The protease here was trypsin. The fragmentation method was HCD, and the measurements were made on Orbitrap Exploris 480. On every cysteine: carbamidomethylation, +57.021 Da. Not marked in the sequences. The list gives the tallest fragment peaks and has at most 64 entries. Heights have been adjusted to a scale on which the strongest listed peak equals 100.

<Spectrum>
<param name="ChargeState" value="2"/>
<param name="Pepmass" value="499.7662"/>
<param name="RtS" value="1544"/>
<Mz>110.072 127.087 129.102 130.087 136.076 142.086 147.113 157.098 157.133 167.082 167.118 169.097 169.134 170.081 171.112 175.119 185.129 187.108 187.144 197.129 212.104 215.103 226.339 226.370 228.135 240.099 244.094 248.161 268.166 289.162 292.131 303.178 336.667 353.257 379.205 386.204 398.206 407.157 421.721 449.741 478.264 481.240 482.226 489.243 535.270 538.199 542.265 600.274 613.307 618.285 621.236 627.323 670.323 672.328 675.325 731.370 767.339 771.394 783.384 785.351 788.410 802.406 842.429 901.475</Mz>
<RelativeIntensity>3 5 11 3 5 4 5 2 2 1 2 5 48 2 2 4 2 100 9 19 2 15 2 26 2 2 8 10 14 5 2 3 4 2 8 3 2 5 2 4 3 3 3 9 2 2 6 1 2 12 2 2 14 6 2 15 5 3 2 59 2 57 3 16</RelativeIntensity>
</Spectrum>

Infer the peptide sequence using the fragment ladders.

Since the precursor at m/z 499.7662 has charge 2+, its neutral mass is 997.518 Da.

y series, read from the C-terminus, beginning at water plus a proton (19.018):
y1 175.119: +156.101 = R
y2 289.162: +114.043 = N
y4 489.243: +200.081 = a gap that fits A + E (order open)
y5 618.285: +129.042 = E
y6 731.370: +113.085 = L/I
y7 802.406: +71.036 = A
y8 901.475: +99.069 = V
Last y -> MH+ (whole peptide): 97.05 = P

b ions: N-terminus first, starting mass one proton (1.007):
b2 197.129: +196.122 = a gap that fits P + V (order open)
b3 268.166: +71.037 = A

Reading, N- to C-terminus: PVALE[200.081 Da]NR (unresolved stretches are given as masses). Read L as L or I.

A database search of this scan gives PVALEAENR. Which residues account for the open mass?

200.081 Da is AE, whose residues add up to 200.080.
Calculated mass 997.519 Da; observed 997.518 Da.

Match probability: 99%
Ions assigned: [(169.134, "a2"), (175.119, "y1"), (197.129, "b2"), (268.166, "b3"), (289.162, "y2"), (489.243, "y4"), (600.274, "y5-H2O"), (618.285, "y5"), (731.370, "y6"), (802.406, "y7"), (901.475, "y8")]